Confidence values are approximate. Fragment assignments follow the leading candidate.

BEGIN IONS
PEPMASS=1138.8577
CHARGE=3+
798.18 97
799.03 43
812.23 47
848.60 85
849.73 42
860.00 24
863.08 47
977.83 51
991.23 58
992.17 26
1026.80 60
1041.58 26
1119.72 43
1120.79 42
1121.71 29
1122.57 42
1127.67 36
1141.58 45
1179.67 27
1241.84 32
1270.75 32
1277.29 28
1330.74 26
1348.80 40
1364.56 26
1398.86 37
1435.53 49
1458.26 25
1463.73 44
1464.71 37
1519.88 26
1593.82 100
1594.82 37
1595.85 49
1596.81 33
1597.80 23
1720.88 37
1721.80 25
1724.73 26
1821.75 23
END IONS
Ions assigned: 848.60 y15++, 1026.80 y19++, 1119.72 y20++, 1519.88 b14
Leading candidate: (fo)-ADDSGFQSNNLWVGSLTPETTESDLTELFGR, probability 0.25 or ADDS(fo)GFQSNNLWVGSLTPETTESDLTELFGR, probability 0.05 or ADDSGFQS(fo)NNLWVGSLTPETTESDLTELFGR, probability 0.05
Positional isomers that this scan does not fully resolve.

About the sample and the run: The specimen is from Arabidopsis thaliana. Protease for the digest: trypsin. Spectra were acquired on LTQ Orbitrap Velos. MS2 resolution: low (0.5 m/z tolerance).